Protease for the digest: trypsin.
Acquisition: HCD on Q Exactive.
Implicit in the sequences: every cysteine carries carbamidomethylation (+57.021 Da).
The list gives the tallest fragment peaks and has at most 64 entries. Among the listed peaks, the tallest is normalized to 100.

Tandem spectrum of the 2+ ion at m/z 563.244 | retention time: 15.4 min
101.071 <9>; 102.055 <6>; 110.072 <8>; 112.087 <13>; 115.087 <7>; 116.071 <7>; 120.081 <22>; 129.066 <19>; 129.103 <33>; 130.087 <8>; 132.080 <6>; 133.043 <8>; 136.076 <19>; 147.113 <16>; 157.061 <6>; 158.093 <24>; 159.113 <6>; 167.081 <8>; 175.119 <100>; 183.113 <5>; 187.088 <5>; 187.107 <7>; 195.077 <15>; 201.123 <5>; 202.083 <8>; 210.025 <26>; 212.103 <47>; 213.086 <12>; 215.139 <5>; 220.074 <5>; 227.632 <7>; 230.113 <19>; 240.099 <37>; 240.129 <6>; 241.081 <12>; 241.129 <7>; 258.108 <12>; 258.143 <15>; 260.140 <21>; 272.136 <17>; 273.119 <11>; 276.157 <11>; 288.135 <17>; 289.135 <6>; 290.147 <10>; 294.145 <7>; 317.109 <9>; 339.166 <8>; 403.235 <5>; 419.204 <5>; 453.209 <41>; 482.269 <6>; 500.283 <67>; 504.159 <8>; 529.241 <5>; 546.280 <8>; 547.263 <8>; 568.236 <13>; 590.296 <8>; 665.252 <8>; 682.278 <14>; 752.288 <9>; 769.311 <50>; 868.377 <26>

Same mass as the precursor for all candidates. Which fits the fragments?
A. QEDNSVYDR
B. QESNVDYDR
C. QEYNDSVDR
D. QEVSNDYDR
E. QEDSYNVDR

D, that is, QEVSNDYDR. Match counts for b and y ions: 5 for A, 6 for B, 4 for C, 8 for D and 4 for E.

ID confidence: 99%
Peak assignments: 175.12 y1+, 290.15 y2+, 453.21 y3+, 568.24 y4+, 682.28 y5+, 769.31 y6+, 868.38 y7+, 258.11 b2+, 158.09 y1-NH3+, 272.14 y2-H2O+, 273.12 y2-NH3+, 665.25 y5-NH3+, 752.29 y6-NH3+, 240.10 b2-H2O+, 241.08 b2-NH3+, 339.17 b3-H2O+, 101.07 a1+, 230.11 a2+, 159.11 internal VS-CO, 187.11 internal VS, 202.08 internal SN, 317.11 internal SND, 102.06 imm. E, 112.09 imm. R-NH3, 136.08 imm. Y